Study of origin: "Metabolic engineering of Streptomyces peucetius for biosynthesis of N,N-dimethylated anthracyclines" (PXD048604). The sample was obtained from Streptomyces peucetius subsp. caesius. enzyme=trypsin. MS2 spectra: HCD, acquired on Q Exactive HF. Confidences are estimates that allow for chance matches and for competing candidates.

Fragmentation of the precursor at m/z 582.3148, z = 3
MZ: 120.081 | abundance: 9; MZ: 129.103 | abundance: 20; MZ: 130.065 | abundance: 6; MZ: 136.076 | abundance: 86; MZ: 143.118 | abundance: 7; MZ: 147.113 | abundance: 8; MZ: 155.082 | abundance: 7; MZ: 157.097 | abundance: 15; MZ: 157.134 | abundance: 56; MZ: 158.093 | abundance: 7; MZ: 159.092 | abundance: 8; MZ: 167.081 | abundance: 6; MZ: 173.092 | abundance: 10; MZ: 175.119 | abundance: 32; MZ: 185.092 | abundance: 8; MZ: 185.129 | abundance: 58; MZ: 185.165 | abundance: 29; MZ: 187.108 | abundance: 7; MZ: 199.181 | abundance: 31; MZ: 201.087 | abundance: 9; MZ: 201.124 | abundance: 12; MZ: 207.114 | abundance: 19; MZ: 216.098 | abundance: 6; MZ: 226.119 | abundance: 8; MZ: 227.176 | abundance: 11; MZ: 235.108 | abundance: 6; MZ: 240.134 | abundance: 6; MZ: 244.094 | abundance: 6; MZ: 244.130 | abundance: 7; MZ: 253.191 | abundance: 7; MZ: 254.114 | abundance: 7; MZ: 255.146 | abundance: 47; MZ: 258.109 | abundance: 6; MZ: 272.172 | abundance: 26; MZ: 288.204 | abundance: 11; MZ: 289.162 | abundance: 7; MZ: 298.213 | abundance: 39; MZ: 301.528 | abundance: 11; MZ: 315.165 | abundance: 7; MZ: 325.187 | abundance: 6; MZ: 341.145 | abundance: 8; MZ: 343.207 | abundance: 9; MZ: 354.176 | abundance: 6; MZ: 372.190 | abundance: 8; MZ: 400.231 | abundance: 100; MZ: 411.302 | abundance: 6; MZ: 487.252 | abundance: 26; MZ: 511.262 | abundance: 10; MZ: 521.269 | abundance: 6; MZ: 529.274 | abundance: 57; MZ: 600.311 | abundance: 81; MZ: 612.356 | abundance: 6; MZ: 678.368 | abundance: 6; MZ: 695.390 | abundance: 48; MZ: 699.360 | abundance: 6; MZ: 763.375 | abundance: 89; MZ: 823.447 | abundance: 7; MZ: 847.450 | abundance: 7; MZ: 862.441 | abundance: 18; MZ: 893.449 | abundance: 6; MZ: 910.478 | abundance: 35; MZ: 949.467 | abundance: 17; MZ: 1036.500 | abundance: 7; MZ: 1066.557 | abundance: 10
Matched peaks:
175.119,y_1
272.172,y_2
343.207,y_3
400.231,y_4
529.274,y_5
600.311,y_6
763.375,y_7
862.441,y_8
949.467,y_9
1036.500,y_10
185.129,b_2
298.213,b_3
411.302,b_4
158.093,y_1-NH3
255.146,y_2-NH3
511.262,y_5-H2O
157.134,a_2
155.082,int(GP)
157.097,int(PS-CO)
167.081,int(PS-H2O)
173.092,int(AE-CO)
185.092,int(PS)
187.108,int(SV)
199.181,int(II-CO)
201.087,int(AE)
201.124,int(LS)
207.114,int(YA-CO)
226.119,int(GAP)
227.176,int(II)
235.108,int(YA)
258.109,int(AEG)
315.165,int(LSGG)
136.076,imm(Y)
Suggested sequence: AIILSGGPSSVYAEGAPR
Confidence in the match: 99%
Formula: C77H125N21O25
Calculated mass: 1743.9155 Da
Mass error: +4.0 ppm
Organism: Streptomyces peucetius
Neutral mass: 1743.923 Da